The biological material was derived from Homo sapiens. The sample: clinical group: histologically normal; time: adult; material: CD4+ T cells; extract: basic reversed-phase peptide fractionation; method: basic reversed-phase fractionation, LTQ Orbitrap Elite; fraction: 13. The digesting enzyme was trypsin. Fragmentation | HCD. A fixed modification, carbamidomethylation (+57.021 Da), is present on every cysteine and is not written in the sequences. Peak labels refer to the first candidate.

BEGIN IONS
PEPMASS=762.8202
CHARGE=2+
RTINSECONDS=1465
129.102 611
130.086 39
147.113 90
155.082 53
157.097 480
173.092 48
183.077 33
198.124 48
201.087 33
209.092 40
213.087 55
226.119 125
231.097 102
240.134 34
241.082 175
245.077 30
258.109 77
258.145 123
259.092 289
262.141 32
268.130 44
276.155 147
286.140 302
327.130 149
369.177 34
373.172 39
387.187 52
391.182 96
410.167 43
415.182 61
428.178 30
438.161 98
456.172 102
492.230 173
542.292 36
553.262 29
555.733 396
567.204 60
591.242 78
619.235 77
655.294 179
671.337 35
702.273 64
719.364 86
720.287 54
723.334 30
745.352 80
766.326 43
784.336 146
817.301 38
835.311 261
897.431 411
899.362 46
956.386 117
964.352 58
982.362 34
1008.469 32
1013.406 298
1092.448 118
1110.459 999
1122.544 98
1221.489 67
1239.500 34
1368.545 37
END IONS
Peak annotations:
- a2, 129.102
- y1-17, 130.086
- y1, 147.113
- internal-PG, 155.082
- b2, 157.097
- internal-EE-28, 231.097
- internal-EE-18, 241.082
- internal-DE, 245.077
- a3, 258.145
- internal-EE, 259.092
- b3-18, 268.130
- y2, 276.155
- b3, 286.140
- internal-PGGD, 327.130
- y3-18, 373.172
- a4, 387.187
- y3, 391.182
- b4, 415.182
- internal-PGGDE, 456.172
- y4, 492.230
- y10^2+, 555.733
- internal-PGGDEY, 619.235
- y5, 655.294
- y6-18, 766.326
- y6, 784.336
- y7, 899.362
- y8, 956.386
- y9, 1013.406
- y10-18, 1092.448
- y10, 1110.459
- y11-18, 1221.489
- y11, 1239.500
- y12, 1368.545
Assignment: GVEEPGGDEYTDEK
Estimated confidence: 0.99
Mass error: -0.3 ppm
Share of listed intensity explained: 72%
Cleavages seen: 12 of 13
Protein: Rho GTPase-activating protein 30 (ARHGAP30, Q7Z6I6)
Residues: 733-746
Organism: Homo sapiens
Precursor neutral mass: 1523.626 Da